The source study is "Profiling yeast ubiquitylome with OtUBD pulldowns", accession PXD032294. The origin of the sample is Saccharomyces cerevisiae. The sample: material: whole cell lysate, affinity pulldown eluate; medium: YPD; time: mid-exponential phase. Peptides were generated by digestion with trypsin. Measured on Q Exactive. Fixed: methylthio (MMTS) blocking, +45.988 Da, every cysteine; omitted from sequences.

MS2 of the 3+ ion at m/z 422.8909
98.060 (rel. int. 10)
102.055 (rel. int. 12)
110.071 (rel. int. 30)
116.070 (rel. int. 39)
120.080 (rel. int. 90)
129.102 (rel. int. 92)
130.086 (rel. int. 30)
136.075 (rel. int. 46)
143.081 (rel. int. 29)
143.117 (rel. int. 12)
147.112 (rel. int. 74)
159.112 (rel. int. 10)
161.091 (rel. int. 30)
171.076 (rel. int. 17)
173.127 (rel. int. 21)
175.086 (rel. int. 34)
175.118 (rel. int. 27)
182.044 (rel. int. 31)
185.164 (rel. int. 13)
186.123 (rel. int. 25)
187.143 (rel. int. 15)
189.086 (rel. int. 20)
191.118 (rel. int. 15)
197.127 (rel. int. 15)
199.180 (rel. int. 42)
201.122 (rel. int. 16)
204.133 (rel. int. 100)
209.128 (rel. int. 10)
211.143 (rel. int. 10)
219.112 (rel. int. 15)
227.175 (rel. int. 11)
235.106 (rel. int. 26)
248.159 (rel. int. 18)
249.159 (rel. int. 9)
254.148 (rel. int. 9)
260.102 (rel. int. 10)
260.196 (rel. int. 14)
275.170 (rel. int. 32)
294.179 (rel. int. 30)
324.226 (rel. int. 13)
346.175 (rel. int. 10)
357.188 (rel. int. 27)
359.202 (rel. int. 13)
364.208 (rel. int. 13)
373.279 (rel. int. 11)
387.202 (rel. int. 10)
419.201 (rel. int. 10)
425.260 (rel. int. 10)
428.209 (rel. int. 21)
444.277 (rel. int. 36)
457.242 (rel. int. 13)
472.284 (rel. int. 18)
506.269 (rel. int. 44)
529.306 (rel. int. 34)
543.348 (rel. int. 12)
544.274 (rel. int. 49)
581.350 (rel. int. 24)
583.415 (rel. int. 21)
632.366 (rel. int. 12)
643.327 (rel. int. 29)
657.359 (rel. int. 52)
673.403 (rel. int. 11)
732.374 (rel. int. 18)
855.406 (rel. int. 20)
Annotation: 175.118 y1 +R | 506.269 y4 +PFS | 643.327 y5 +H | 855.406 y7 +PD | 428.209 y7++ | 227.175 b2 +IL | 419.201 y7-H2O++ | 199.180 a2 | 110.071 imm(H) | 120.080 imm(F)
Match: ILANPDHPFSR
Estimated probability: 99%
Modified residues: none
Error: -0.6 ppm
Matched intensity: 20%
Cleavages seen: 5 of 10
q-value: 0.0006
Source protein: Putative protease AXL1 (AXL1, P40851)
Location: 174-184
Protein's organism: Saccharomyces cerevisiae
Measured neutral mass: 1265.651 Da